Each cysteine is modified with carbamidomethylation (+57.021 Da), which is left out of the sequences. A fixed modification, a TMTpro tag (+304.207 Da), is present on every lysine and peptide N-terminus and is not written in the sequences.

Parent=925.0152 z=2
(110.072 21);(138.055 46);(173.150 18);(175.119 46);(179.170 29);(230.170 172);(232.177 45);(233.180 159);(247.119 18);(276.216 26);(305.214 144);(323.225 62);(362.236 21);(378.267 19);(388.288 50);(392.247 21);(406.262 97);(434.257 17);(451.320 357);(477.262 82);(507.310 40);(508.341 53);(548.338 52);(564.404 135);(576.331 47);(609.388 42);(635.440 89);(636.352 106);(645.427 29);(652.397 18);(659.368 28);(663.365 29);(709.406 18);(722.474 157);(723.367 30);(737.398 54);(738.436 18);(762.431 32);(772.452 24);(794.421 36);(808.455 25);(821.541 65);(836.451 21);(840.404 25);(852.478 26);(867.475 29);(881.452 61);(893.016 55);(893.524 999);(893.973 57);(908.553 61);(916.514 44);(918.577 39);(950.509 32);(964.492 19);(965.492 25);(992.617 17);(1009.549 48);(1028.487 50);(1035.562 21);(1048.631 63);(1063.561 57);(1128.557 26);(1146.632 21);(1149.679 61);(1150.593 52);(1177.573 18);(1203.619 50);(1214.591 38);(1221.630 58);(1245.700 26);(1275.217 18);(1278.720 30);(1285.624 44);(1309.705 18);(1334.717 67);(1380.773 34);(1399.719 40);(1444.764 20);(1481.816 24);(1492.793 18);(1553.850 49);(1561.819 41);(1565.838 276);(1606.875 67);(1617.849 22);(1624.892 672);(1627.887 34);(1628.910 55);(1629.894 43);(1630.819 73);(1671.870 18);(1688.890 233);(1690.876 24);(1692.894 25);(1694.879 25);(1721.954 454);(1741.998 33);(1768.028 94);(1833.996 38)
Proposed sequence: TTETGSM(ox)VSALK
Assignment confidence: confident
Modified residues: oxidation on M7 | Formula: C66[13C]14H139N15[15N]4O27S | Mass error: -0.1 ppm | Backbone bonds with an ion: 11 of 11 | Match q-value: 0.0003 | Order taken from the database: none
Marked peaks: 305.214 cleaved tag, 378.267 a1, 406.262 b1, 451.320 y1, 507.310 b2, 564.404 y2, 635.440 y3, 636.352 b3, 709.406 a4, 722.474 y4, 737.398 b4, 794.421 b5, 821.541 y5, 881.452 b6, 893.016 precursor-CH4SO(2+), 964.492 b7-CH4SO, 1028.487 b7, 1048.631 y8-CH4SO, 1063.561 b8-CH4SO, 1149.679 y9-CH4SO, 1150.593 b9-CH4SO, 1214.591 b9, 1221.630 b10-CH4SO, 1278.720 y10-CH4SO, 1285.624 b10, 1334.717 b11-CH4SO

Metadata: The sample was prepared from Python bivittatus. Ventricle lysed in SDS buffer, reduced/alkylated, SP3 digestion with Lys-C/trypsin, TMTpro 16-plex labelling, high-pH reversed-phase fractionation into 12 fractions, nano C18 LC on Q Exactive HF-X, HCD MS2 data-dependent top-15. Experimental condition: material: heart ventricle tissue; mixed: pooled feeding timepoints (TMT multiplex). The digestion used trypsin. Instrument = Q Exactive HF-X. Where isotope peaks gave a fragment's charge, it was converted to its singly charged m/z.